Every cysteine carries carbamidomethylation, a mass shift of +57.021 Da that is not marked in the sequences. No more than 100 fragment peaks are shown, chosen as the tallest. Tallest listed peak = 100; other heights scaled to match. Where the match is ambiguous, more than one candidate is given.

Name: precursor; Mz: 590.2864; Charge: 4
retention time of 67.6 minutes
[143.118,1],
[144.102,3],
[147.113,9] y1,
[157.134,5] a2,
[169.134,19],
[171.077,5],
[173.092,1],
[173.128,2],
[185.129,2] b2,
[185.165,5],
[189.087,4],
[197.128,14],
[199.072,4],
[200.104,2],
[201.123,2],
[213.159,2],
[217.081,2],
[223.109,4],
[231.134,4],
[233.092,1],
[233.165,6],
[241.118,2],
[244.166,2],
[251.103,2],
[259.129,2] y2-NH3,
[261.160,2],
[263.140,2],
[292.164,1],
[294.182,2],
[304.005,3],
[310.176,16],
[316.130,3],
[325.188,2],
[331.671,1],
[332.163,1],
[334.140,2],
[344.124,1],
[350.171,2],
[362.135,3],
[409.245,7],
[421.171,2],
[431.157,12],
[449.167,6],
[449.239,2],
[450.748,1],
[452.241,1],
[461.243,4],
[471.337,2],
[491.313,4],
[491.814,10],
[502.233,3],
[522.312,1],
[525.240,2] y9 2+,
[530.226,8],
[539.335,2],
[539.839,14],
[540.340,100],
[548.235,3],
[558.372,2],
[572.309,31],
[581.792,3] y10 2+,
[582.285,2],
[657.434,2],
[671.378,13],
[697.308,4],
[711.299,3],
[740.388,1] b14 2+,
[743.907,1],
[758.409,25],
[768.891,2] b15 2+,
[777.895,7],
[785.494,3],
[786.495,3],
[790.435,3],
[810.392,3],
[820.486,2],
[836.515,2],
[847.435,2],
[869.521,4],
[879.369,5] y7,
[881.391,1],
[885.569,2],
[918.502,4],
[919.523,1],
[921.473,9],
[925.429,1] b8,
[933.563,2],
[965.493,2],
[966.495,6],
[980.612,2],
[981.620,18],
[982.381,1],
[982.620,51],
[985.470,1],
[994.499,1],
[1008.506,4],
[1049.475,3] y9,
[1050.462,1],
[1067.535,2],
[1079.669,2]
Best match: ALCNHEVTVTAIGIGDM[+15.9949]FHEK
ID confidence: 0.90
Other candidates: n/a
PTMs: oxidation on M17
Molecular formula: C101H160N28O33S2
Calculated monoisotopic mass: 2357.1144 Da
Error: +0.9 ppm
Bond coverage: 7 of 20
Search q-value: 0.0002
Order not shown by the fragments: A1-L2, C3-T8, V9-A11, G13-I14, D16-E20

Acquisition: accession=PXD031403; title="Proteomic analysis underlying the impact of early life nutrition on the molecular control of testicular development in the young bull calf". In terms of species, the sample is from Bos taurus. Experimental condition: material: testes parenchyma. Protease: trypsin. The spectra come from Q Exactive, and fragmentation was by HCD.